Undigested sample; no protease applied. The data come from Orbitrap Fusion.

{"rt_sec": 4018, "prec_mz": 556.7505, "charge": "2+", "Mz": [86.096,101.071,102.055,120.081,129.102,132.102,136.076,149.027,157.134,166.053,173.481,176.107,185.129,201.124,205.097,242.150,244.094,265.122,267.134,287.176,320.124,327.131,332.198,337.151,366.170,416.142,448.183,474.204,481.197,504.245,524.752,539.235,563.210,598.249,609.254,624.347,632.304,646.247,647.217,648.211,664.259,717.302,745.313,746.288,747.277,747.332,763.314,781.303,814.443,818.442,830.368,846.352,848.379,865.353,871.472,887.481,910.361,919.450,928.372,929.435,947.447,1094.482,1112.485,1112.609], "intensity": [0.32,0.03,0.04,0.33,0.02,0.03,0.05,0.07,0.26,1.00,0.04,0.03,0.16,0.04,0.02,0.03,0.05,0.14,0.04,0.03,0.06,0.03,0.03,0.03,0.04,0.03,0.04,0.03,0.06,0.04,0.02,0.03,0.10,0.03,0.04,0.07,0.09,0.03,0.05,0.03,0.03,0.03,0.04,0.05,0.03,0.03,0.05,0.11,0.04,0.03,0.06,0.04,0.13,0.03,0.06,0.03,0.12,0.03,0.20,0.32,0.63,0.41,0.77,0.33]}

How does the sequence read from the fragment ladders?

Charge 2+ and m/z 556.7505 put the neutral mass of the precursor at 1111.486 Da.

y series, read from the C-terminus, starting from water plus a proton (19.018):
y1 166.053: +147.035 = M(+15.99)
y2 265.122: +99.069 = V
y3 366.170: +101.048 = T
y4 481.197: +115.027 = D
y5 609.254: +128.057 = Q
y7 781.303: +172.049 = a gap that may be D + G (this step gives no order)
y8 928.372: +147.069 = F
Between the last y ion and the whole peptide (MH+): 184.12 = a gap that may be A + L/I (this step gives no order)

Series: b; read from: N-terminus; start: a proton (1.007):
b2 185.129: +184.122 = a gap that may be A + L/I (this step gives no order)
b3 332.198: +147.069 = F
b5 504.245: +172.047 = a gap that may be D + G (this step gives no order)
b6 632.304: +128.059 = Q
b7 747.332: +115.028 = D
b8 848.379: +101.047 = T
b9 947.447: +99.068 = V
MH+ less water exceeds the last b ion by 147.04, corresponding to M(+15.99)

From these steps alone: [gap 184.122]F[gap 172.047]QDTVM[+15.9949].

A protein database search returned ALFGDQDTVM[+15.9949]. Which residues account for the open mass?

184.122 Da is AL, whose residues add up to 184.121.
172.047 Da is GD, whose residues add up to 172.048.
The peptide's calculated mass is 1111.486 Da.

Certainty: 0.99
Peaks accounted for: 166.053 = y1, 947.447 = b9, 120.081 = imm. F, 86.096 = imm. L/I, 929.435 = b9-H2O, 157.134 = a2, 928.372 = y8, 185.129 = b2, 265.122 = y2, 848.379 = b8, 910.361 = y8-H2O, 781.303 = y7, 632.304 = b6, 830.368 = b8-H2O, 481.197 = y4, 320.124 = internal FGD, 244.094 = internal DQ, 201.124 = y2-CH4SO, 609.254 = y5, 366.170 = y3, 448.183 = internal FGDQ, 102.055 = y1-CH4SO, 504.245 = b5, 332.198 = b3, 101.071 = imm. Q, 416.142 = internal GDQD, 717.302 = y7-CH4SO, 747.332 = b7, 919.450 = a9, 524.752 = parent-CH4SO++, 205.097 = internal FG